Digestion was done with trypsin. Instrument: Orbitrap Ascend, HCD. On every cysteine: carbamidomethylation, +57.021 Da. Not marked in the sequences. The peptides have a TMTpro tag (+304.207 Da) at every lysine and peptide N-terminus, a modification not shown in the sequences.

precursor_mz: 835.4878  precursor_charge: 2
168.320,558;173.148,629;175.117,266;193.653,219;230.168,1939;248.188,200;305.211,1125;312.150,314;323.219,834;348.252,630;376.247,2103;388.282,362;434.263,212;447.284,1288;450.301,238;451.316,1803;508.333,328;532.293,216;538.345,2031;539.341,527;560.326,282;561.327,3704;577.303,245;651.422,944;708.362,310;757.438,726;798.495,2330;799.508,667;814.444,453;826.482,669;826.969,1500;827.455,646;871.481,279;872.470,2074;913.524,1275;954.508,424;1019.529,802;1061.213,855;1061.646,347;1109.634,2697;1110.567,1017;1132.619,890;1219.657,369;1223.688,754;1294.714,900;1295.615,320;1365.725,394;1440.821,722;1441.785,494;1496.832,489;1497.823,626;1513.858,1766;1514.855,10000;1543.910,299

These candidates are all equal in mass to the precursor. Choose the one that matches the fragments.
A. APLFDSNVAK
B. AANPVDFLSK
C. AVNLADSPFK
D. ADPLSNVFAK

Pick B, AANPVDFLSK. b and y ion matches: 4 for A, 15 for B, 4 for C and 4 for D.

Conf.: 99%
Fragment ions: 561.327 = b_3, 1109.634 = y_7, 798.495 = y_4, 376.247 = b_1, 872.470 = b_6, 538.345 = y_2, 451.316 = y_1, 826.969 = precursor-NH3^2, 447.284 = b_2, 913.524 = y_5, 305.211 = whole tag, 651.422 = y_3, 1294.714 = y_9, 1132.619 = b_8, 1019.529 = b_7, 1223.688 = y_8, 757.438 = b_5, 826.482 = precursor-H2O^2, 348.252 = a_1, 1219.657 = b_9, 312.150 = PVD internal